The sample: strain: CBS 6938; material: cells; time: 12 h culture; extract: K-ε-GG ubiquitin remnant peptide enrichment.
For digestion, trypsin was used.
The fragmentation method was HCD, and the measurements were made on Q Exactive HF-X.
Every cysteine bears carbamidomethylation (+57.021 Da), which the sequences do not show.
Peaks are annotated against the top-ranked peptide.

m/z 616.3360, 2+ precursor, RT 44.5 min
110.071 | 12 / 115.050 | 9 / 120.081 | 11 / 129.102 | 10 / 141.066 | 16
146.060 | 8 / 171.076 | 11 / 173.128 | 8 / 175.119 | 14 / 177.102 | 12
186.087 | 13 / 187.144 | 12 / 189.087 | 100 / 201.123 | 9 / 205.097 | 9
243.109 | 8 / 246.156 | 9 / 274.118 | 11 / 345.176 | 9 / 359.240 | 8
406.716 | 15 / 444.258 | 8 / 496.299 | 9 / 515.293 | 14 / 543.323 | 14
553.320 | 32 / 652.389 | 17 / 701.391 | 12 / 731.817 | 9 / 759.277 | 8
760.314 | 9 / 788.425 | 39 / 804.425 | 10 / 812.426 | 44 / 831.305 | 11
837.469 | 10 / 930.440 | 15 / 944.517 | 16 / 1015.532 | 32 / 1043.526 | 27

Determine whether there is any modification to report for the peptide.
None.

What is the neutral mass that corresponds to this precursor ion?
1230.657 Da, calculated as (m/z − 1.00728) × 2.

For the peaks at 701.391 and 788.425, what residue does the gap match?
That is a gap of 87.034, so it matches serine (S) (residue mass 87.032).

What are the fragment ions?
175.119 = y1+, 246.156 = y2+, 515.293 = y5+, 701.391 = y7+, 788.425 = y8+, 944.517 = y10+, 345.176 = b4+

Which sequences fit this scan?
SSLGVSSVTAPAR
How sure: 0.99

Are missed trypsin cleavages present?
None were missed.

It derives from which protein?
Inner nuclear membrane protein MAN1 (A0A0F7SVX5), residues 231 to 243.

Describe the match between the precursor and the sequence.
theoretical_mz=616.3357; error=+0.5 ppm.